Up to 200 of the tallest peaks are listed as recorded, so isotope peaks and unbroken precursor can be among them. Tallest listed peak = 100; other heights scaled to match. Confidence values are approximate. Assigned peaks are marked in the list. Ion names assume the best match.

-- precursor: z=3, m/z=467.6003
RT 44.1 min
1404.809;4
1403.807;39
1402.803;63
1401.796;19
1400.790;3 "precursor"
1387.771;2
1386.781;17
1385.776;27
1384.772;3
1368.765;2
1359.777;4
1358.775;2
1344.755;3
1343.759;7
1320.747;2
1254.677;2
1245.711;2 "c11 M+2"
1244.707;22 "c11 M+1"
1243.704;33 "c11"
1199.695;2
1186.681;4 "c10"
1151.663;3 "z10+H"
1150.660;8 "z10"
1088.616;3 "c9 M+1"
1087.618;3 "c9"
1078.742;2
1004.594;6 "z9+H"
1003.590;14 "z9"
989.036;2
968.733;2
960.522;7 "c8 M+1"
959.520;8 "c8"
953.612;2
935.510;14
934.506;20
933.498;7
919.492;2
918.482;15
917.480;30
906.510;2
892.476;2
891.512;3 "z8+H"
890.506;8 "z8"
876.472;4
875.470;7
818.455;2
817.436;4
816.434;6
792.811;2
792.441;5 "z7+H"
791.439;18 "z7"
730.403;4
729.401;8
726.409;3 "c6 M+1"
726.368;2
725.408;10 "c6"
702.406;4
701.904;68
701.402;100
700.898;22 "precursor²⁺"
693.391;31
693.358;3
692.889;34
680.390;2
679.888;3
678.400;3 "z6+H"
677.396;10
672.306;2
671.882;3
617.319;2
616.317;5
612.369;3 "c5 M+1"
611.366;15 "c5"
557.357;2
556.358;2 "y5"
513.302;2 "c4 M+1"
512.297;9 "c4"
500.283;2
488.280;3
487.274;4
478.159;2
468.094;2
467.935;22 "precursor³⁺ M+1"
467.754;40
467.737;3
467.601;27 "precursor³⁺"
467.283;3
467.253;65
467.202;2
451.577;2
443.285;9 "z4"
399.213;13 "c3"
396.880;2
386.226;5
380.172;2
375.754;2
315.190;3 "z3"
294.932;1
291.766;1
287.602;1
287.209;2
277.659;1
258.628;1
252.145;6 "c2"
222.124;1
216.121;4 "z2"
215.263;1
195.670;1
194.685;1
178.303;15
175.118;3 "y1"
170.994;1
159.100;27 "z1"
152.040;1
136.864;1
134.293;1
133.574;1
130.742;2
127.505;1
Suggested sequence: HPFIVNHPKVGR 99%
Formula: C65H101N21O14 | Theoretical neutral mass: 1399.7837 Da | Error: -3.3 ppm | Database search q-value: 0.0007

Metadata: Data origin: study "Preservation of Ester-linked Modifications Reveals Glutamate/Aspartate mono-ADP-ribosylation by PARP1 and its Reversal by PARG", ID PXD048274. The sample was taken from Homo sapiens. The sample: strain: U2OS; material: cells; genotype: HPF1 knockout; treatment: hydrogen peroxide; dose: 2 mM; time: 10 min; extract: whole cell lysate, mono-ADP-ribose peptide enrichment. For digestion, trypsin was used. Setup: Orbitrap Fusion Lumos, ETD.